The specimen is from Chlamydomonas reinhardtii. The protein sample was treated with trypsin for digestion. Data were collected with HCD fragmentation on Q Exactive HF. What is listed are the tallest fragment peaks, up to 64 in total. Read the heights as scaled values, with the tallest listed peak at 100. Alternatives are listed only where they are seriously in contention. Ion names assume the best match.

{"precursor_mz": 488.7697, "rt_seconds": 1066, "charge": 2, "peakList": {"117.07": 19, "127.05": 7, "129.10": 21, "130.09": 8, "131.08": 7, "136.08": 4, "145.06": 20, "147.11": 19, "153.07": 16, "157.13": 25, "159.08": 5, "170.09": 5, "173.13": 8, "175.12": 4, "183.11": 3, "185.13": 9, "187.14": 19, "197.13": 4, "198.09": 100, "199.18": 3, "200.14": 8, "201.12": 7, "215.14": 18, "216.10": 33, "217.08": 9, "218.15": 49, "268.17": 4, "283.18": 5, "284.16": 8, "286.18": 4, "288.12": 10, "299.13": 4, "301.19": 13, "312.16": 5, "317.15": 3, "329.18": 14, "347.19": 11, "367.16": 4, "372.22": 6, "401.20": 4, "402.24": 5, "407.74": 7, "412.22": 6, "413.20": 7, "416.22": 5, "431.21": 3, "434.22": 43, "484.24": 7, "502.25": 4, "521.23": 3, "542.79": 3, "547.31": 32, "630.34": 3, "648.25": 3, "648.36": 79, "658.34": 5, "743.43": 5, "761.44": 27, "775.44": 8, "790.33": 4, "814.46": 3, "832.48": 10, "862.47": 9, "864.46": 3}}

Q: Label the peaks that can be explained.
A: 147.11 is y1 +K | 218.15 is y2 +A | 347.19 is y3 +E | 434.22 is y4 +S | 547.31 is y5 +I | 648.36 is y6 +T | 761.44 is y7 +L | 832.48 is y8 +A | 145.06 is b2 +GS | 216.10 is b3 +A | 329.18 is b4 +L | 630.34 is b7 +TIS | 129.10 is y1-H2O | 130.09 is y1-NH3 | 200.14 is y2-H2O | 201.12 is y2-NH3 | 416.22 is y4-H2O | 743.43 is y7-H2O | 372.22 is y7-H2O 2+ | 814.46 is y8-H2O | 407.74 is y8-H2O 2+ | 127.05 is b2-H2O | 198.09 is b3-H2O | 412.22 is b5-H2O | 117.07 is a2 | 301.19 is a4 | 131.08 is internal-SA-CO | 157.13 is internal-AL-CO | 159.08 is internal-SA | 185.13 is internal-AL | 187.14 is internal-LT-CO | 197.13 is internal-LT-H2O | 215.14 is internal-LT | 217.08 is internal-SE | 268.17 is internal-ALT-H2O | 286.18 is internal-ALT | 288.12 is internal-SEA | 401.20 is internal-ISEA | 431.21 is internal-TISE

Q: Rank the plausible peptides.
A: GSALTISEAK [confident]

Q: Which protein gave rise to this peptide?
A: Uncharacterized protein (CHLRE_09g392867v5, A0A2K3DCH9), residues 718 to 727; the same sequence is also encoded elsewhere (other genes: 1).

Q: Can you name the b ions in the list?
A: b2, b3, b4 and b7.